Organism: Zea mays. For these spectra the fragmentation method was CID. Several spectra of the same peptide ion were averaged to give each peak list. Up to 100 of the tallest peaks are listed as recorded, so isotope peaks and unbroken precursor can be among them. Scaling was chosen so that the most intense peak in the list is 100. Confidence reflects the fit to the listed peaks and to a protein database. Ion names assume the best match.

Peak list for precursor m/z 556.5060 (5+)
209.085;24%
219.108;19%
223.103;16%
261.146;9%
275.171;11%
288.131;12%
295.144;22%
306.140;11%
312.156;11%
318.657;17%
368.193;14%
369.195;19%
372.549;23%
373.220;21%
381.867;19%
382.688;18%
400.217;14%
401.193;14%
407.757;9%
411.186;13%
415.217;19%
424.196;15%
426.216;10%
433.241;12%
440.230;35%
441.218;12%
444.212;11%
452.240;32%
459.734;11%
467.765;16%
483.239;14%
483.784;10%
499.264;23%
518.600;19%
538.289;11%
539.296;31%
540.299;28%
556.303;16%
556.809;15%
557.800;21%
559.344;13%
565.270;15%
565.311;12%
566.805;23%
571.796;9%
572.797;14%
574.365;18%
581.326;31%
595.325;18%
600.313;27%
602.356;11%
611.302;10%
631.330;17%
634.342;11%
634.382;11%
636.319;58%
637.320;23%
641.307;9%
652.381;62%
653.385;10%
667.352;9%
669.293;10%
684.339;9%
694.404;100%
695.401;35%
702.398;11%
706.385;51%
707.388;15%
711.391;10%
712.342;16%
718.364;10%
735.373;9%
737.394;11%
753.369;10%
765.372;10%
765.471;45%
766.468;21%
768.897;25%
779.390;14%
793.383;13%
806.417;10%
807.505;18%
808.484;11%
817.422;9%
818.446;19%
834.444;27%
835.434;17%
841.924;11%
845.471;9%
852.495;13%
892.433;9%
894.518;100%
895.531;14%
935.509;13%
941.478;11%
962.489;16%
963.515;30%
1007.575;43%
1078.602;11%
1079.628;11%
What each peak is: y3 = 440.23 | y4 = 539.30 | y5 = 652.38 | y6 = 765.47 | y7 = 894.52 | y8 = 1007.58 | y9 = 1078.60 | b4 = 499.26 | b5 = 636.32 | b5++ = 318.66 | b6 = 735.37 | b6++ = 368.19 | b7 = 834.44 | b8 = 962.49 | b11++ = 631.33 | y2-NH3 = 295.14 | y10-NH3++ = 595.33 | y12-NH3++ = 702.40 | b6-NH3 = 718.36 | b7-NH3 = 817.42 | b10-H2O++ = 571.80 | b15-H2O++ = 841.92 | a6 = 707.39 | PTTPVD internal = 611.30 | b5 iso1 = 637.32 | y5 iso1 = 653.39 | y6 iso1 = 766.47 | b7 iso1 = 835.43 | y7 iso1 = 895.53
Putative peptide: RDNLHVVQPTTPVDQALELLVQHR
Confidence in the match: secure
Molecular formula: C121H200N38O37
Bonds covered: 13 of 23